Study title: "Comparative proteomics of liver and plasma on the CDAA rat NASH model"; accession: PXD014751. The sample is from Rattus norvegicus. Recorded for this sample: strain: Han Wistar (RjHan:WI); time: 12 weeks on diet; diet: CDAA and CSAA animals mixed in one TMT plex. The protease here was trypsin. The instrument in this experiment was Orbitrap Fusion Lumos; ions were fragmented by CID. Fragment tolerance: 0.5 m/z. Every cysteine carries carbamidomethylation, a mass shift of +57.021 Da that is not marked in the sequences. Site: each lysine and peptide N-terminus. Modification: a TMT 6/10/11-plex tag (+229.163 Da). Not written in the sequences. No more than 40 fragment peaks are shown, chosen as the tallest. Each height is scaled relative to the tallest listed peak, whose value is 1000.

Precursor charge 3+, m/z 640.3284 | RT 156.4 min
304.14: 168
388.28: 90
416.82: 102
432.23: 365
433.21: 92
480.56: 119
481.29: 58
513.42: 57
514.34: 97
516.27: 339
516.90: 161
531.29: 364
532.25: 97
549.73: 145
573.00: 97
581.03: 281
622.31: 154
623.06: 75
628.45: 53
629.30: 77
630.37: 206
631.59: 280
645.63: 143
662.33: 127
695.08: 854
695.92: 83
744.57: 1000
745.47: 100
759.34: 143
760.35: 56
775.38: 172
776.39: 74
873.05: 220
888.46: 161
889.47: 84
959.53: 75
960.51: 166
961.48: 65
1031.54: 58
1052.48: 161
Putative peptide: EATMLGQAEEVVQER
Chance of being right: 99%
PTMs: only the fixed ones
Theoretical neutral mass: 1917.9669 Da
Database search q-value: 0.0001
Source protein: T-complex protein 1 subunit alpha (Tcp1, P28480)
Protein positions: 341-355
Species: Rattus norvegicus
Observed mass: 1917.963 Da
Order taken from the database: E1-M4
Identified fragments:
304.14: 168 "y2"
388.28: 90 "b5^2+"
416.82: 102 "b6^2+"
432.23: 365 "y3"
433.21: 92 "y3 isotope"
480.56: 119 "y8^2+ or b7^2+"
481.29: 58 "?"
513.42: 57 "?"
514.34: 97 "?"
516.27: 339 "b8^2+"
516.90: 161 "?"
531.29: 364 "y4 or b3"
532.25: 97 "?"
549.73: 145 "?"
573.00: 97 "y10^2+"
581.03: 281 "b9^2+"
622.31: 154 "?"
623.06: 75 "?"
628.45: 53 "?"
629.30: 77 "y11^2+"
630.37: 206 "y5"
631.59: 280 "?"
645.63: 143 "b10^2+"
662.33: 127 "b4"
695.08: 854 "y12^2+ or b11^2+"
695.92: 83 "?"
744.57: 1000 "b12^2+"
745.47: 100 "?"
759.34: 143 "y6"
760.35: 56 "y6 isotope"
775.38: 172 "b5"
776.39: 74 "b5 isotope"
873.05: 220 "b14^2+"
888.46: 161 "y7"
889.47: 84 "y7 isotope"
959.53: 75 "y8"
960.51: 166 "b7"
961.48: 65 "b7 isotope"
1031.54: 58 "b8"
1052.48: 161 "?"